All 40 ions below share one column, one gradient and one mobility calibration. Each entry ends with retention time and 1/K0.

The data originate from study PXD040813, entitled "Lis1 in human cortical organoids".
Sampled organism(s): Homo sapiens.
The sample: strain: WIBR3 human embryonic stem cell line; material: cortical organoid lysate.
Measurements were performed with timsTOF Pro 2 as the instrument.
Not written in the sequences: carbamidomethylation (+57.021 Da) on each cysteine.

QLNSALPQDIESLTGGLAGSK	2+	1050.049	72.6	1.151
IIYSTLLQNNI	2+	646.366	69.3	0.925
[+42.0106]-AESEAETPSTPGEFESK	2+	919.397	42.0	1.050
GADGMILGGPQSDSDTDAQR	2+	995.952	38.5	1.087
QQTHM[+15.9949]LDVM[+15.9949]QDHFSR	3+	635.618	19.0	0.855
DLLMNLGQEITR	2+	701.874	69.9	0.939
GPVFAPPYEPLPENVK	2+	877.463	60.2	1.044
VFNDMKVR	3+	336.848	18.1	0.688
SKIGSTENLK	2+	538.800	7.5	0.837
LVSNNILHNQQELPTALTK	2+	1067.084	50.2	1.147
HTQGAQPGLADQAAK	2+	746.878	9.2	0.962
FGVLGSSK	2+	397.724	23.1	0.708
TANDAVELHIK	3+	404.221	24.1	0.707
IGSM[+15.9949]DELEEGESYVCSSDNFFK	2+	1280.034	66.0	1.241
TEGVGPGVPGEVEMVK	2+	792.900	46.8	0.995
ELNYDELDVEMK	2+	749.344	54.3	0.972
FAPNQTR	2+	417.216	6.5	0.737
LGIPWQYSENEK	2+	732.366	52.4	0.956
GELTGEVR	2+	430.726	12.7	0.757
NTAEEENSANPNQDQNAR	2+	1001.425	8.6	1.061
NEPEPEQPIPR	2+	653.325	23.4	0.882
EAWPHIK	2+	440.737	21.8	0.769
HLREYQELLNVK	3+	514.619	55.8	0.795
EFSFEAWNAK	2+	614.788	54.6	0.892
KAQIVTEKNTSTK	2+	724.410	3.7	0.958
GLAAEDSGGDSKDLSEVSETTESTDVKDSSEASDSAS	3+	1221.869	42.9	1.170
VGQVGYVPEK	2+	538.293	21.3	0.831
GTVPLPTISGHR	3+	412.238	33.4	0.728
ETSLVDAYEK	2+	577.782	30.5	0.873
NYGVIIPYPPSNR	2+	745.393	54.7	0.968
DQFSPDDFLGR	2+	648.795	59.0	0.888
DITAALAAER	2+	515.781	41.6	0.849
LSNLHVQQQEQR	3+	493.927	11.3	0.737
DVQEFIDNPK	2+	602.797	40.4	0.891
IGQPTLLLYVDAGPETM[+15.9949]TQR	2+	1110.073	67.1	1.191
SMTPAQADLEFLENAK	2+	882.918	64.7	1.053
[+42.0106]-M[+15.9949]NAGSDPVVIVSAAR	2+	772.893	54.6	1.047
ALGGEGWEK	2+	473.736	20.7	0.787
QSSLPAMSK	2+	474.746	16.4	0.788
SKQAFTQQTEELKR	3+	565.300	13.8	0.791